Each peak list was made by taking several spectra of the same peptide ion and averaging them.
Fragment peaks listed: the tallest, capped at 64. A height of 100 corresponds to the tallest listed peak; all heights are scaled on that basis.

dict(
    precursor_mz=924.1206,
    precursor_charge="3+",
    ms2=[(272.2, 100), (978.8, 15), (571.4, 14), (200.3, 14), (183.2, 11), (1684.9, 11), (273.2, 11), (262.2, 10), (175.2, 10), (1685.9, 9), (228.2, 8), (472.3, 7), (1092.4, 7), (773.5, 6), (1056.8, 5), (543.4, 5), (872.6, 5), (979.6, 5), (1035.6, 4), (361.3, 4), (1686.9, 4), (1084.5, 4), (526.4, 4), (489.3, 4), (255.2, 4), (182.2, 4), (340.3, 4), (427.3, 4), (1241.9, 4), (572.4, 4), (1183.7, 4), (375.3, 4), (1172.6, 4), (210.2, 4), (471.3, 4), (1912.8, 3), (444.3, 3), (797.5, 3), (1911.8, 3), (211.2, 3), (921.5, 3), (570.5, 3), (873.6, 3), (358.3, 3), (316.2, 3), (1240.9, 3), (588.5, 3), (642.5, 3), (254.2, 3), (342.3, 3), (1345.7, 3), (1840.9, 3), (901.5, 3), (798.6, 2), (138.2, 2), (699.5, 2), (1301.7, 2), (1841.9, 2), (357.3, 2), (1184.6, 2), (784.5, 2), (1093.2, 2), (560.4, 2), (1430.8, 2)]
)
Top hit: QVFNVAGVPIEWEEHYVGTEVDPR
Est. probability: 0.99
Mods: none | Calculated mass: 2769.3398 Da | Intensity explained: 62% | Order not fixed by the main ion series: Q1-V2, G7-V8, P9-W12, G18-D22
Assigned peaks: 175.2 = y1; 200.3 = a2; 210.2 = b2-H2O; 228.2 = b2; 254.2 = y2-H2O; 255.2 = y2-NH3; 272.2 = y2; 357.3 = b3-H2O; 358.3 = b3-NH3; 375.3 = b3; 471.3 = b4-H2O; 472.3 = b4-NH3; 489.3 = b4; 560.4 = a5; 571.4 = b5-NH3; 572.4 = b5-NH3 13C; 588.5 = b5; 773.5 = y7; 797.5 = b8-H2O; 872.6 = y8; 978.8 = y16++; 1035.6 = y9; 1056.8 = y18++; 1092.4 = y19++; 1172.6 = y10; 1183.7 = b21-H2O++; 1301.7 = y11; 1430.8 = y12; 1840.9 = y15-H2O

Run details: Organism of origin: Zea mays. The method of fragmentation was HCD. Fragments were measured at unit resolution, so match them within 0.5 m/z.